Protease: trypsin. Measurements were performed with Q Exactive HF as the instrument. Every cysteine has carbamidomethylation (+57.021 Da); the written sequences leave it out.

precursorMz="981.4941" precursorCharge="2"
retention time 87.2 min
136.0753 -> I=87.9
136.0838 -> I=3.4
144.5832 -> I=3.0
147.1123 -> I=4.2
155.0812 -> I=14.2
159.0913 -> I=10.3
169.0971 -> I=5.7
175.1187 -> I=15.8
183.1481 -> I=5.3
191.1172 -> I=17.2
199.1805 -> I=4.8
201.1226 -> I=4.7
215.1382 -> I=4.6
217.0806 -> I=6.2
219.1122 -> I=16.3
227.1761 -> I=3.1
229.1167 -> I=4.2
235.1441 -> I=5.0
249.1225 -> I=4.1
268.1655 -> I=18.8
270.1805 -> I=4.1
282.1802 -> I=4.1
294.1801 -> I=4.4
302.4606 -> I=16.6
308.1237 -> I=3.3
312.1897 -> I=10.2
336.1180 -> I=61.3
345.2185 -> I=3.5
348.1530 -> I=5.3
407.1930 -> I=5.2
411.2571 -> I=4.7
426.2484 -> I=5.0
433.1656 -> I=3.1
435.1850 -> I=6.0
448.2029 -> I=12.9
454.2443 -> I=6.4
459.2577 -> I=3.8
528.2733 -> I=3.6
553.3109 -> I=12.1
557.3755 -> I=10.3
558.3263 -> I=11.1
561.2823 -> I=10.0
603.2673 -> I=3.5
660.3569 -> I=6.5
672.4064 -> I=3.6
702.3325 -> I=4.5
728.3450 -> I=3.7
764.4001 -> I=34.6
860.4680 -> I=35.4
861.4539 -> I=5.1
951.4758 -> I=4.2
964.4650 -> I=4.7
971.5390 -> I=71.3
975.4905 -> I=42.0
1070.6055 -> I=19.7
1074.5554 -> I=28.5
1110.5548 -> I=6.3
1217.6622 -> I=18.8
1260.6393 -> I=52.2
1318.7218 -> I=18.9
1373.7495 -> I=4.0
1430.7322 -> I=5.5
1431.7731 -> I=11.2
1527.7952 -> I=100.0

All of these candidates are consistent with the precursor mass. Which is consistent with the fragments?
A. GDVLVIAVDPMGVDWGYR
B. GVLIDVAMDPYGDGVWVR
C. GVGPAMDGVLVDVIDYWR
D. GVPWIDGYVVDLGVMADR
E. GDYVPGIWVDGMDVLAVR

Choice E, GDYVPGIWVDGMDVLAVR. The b and y ion matches total 1 for A, 3 for B, 1 for C, 4 for D and 14 for E.

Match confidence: 0.99
Peaks accounted for: Imm-Y at 136.0753; internal-PG at 155.0812; Imm-W at 159.0913; y1 at 175.1187; internal-PGI at 268.1655; a3 at 308.1237; b3 at 336.1180; y3 at 345.2185; a4 at 407.1930; b4 at 435.1850; internal-PGIW at 454.2443; internal-PGIWV at 553.3109; y5 at 557.3755; y6 at 672.4064; b7 at 702.3325; y14++ at 764.4001; y8 at 860.4680; y9 at 975.4905; y10 at 1074.5554; y11 at 1260.6393; y13 at 1430.7322; y14 at 1527.7952